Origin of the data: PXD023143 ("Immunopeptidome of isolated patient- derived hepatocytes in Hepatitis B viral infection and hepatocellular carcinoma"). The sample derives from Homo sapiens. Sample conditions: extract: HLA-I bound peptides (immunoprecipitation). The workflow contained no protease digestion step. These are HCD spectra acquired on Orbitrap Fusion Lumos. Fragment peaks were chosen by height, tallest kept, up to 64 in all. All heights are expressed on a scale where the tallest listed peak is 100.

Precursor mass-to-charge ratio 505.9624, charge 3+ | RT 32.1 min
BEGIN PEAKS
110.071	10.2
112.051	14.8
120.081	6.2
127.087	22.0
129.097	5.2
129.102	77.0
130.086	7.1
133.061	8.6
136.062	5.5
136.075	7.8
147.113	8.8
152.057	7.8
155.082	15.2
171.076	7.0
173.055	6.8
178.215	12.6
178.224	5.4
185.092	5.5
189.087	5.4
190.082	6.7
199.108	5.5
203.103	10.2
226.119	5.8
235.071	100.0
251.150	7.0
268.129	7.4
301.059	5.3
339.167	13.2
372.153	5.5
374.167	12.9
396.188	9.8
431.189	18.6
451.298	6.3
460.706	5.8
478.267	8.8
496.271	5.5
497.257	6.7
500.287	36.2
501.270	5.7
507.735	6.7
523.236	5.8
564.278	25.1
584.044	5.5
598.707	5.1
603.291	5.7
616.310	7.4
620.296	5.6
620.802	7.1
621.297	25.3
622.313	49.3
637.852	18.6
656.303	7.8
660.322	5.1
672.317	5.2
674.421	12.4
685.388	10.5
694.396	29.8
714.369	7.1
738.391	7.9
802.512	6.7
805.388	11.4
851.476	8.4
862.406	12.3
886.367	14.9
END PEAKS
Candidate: KLDEEVKAKQSLK (prob. 99%)
Mods: none
Organism: Homo sapiens
Order not fixed by the main ion series: D3-E5, A8-L12
Identified fragments: y1-H2O+ at 129.102, y1-NH3+ at 130.086, y1+ at 147.113, y8++ at 451.298, parent-NH3+++ at 500.287, y11++ at 637.852, y6+ at 674.421, b12++ at 685.388, y12++ at 694.396, b6+ at 714.369, y7+ at 802.512